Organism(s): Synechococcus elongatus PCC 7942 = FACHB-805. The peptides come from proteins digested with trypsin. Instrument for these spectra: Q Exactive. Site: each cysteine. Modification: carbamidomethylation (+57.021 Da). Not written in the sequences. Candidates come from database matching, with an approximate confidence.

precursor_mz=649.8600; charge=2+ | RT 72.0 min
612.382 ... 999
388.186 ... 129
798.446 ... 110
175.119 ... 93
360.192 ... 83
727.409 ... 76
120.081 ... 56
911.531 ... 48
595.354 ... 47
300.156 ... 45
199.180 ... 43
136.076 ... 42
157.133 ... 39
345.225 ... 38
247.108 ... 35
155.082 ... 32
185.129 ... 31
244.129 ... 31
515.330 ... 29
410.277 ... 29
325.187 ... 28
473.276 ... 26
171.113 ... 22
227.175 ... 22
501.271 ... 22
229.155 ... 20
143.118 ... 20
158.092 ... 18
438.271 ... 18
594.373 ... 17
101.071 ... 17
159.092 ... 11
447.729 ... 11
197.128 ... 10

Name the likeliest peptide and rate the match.
[-17.0265]-QYIIADPGLGIR
ID confidence: 0.99

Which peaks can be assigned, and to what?
175.119 [y1+] | 345.225 [y3+] | 515.330 [y5+] | 612.382 [y6+] | 727.409 [y7+] | 798.446 [y8+] | 911.531 [y9+] | 388.186 [b3+] | 501.271 [b4+] | 158.092 [y1-NH3+] | 595.354 [y6-NH3+] | 247.108 [a2+] | 360.192 [a3+] | 473.276 [a4+] | 143.118 [internal GL-CO] | 155.082 [internal PG] | 157.133 [internal IA-CO] | 171.113 [internal GL] | 185.129 [internal IA] | 199.180 [internal II-CO] | 227.175 [internal II] | 300.156 [internal IAD] | 325.187 [internal PGLG] | 438.271 [internal PGLGI] | 101.071 [immonium Q] | 136.076 [immonium Y]

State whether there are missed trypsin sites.
No missed cleavages.

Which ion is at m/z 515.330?
The peak at m/z 515.330 belongs to y5+, i.e. the last 5 residues (GLGIR), charge 1+.

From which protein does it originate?
Bacteriocin-processing peptidase. Cysteine peptidase. MEROPS family C39 (Synpcc7942_1133, Q31P56), residues 101 to 112.

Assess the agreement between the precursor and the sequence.
We calculate m/z 649.8588, so the error is +1.9 ppm.